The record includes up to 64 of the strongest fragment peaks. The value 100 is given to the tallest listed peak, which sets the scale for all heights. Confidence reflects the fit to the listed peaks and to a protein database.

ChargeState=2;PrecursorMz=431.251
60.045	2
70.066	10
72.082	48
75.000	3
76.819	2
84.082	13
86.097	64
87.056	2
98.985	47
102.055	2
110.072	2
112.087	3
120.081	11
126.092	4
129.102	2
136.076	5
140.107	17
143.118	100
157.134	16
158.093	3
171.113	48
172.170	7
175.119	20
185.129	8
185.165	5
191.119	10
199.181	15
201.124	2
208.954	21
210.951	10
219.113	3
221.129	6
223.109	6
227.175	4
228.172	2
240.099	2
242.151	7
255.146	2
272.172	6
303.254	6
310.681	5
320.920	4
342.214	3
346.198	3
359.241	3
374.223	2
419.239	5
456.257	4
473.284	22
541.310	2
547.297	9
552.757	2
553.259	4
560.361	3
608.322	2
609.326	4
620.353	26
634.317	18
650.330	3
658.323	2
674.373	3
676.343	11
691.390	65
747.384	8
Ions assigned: V immonium at 72.082; N immonium at 87.056; R-17 immonium at 112.087; F immonium at 120.081; a2 at 143.118; y1-17 at 158.093; b2 at 171.113; y1 at 175.119; int AF-28 at 191.119; int AF at 219.113; b3 at 242.151; y4^2 at 310.681; y2-17 at 342.214; y5^2 at 346.198; y2 at 359.241; y3-17 at 456.257; y3 at 473.284; y4 at 620.353; y5 at 691.390
Possible sequences:
1. AVAFNK[+56.0262]R (0.90)
PTMs: propionylation on K6
Cleavages seen: 5 of 6
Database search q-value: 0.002
Protein: 5-hydroxymethyl-dUMP N-hydrolase (DNPH1, O43598)
Order taken from the database: A1-V2

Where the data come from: Organism(s): Homo sapiens. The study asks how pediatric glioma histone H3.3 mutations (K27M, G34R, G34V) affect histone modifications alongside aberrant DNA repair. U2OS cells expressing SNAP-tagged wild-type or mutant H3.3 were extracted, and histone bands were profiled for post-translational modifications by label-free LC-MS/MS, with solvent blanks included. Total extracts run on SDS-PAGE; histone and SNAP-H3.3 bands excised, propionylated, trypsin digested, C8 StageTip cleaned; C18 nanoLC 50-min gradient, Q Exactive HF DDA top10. The sample: strain: U2OS; material: cells (histone gel bands from total extract). Peptides were produced with trypsin as the protease. MS/MS on Q Exactive HF, fragmentation by HCD.